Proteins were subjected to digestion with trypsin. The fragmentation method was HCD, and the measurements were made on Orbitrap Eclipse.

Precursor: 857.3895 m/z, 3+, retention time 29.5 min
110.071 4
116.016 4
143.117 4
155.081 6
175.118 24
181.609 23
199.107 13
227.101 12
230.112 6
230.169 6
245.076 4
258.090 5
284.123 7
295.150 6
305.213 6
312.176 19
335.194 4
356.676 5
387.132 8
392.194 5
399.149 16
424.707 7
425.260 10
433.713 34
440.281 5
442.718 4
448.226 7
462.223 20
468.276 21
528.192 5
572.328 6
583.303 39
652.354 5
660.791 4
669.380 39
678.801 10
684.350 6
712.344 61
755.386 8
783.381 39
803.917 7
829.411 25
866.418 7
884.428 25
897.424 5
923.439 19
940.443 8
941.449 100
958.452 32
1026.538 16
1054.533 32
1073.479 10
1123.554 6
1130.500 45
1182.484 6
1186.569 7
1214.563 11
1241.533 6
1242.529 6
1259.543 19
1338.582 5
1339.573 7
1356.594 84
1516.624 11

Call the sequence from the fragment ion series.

Precursor m/z 857.3895 at 3+ works out to 2569.147 Da neutral mass.

y ladder, starting at 19.018 for water plus a proton, read from the C-terminus:
y1 175.118: +156.100 = R
y2 312.176: +137.058 = H
y3 425.260: +113.084 = L/I
y4 572.328: +147.068 = F
y5 669.380: +97.052 = P
y6 829.411: +160.031 = C(+57.02)
y7 958.452: +129.041 = E
y8 1073.479: +115.027 = D
y9 1130.500: +57.021 = G
y10 1259.543: +129.043 = E
y11 1356.594: +97.051 = P
y12 1516.624: +160.030 = C(+57.02)
Gap from the last y ion to MH+: 1053.53 = an open gap

b series from the N-terminal end, starting value H+ (1.007):
b1 468.276: +467.269 = Y with the terminal +304.21
b2 583.303: +115.027 = D
b3 712.344: +129.041 = E
b4 783.381: +71.037 = A
b5 884.428: +101.047 = T
b6 941.449: +57.021 = G
b7 1054.533: +113.084 = L/I
b8 1214.563: +160.030 = C(+57.02)

Answer: the peptide is [TMTpro]-YDEATGLC[Carbamidomethyl]PEGDEC[Carbamidomethyl]PFLHR, with calculated mass 2569.154 Da. The steps do not tell L from I, so the letters chosen there are not shown by the ladders.

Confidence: very high
Fragment annotation: 941.449 [b6], 1356.594 [y11], 712.344 [b3], 1130.500 [y9], 583.303 [b2], 669.380 [y5], 783.381 [b4], 958.452 [y7], 1054.533 [b7], 829.411 [y6], 884.428 [b5], 175.118 [y1], 468.276 [b1], 923.439 [b6-H2O], 1259.543 [y10], 312.176 [y2], 1026.538 [a7], 399.149 [PEGD internal], 199.107 [PE-CO internal], 227.101 [PE internal], 1516.624 [y12], 1214.563 [b8], 1073.479 [y8], 678.801 [y11^2], 425.260 [y3], 940.443 [y7-H2O], 387.132 [C[Carbamidomethyl]PE internal], 755.386 [a4], 1339.573 [y11-NH3], 866.418 [b5-H2O], 284.123 [PEG internal], 1186.569 [a8], 572.328 [y4], 305.213 [tag ion], 295.150 [y2-NH3], 1242.529 [y10-H2O isotope], 1241.533 [y10-H2O], 684.350 [a3], 230.112 [ATG internal], 258.090 [C[Carbamidomethyl]P internal], 652.354 [y5-NH3], 440.281 [a1], 528.192 [PEGDE internal], 1338.582 [y11-H2O], 245.076 [DE internal], 110.071 [imm H], 335.194 [y5^2]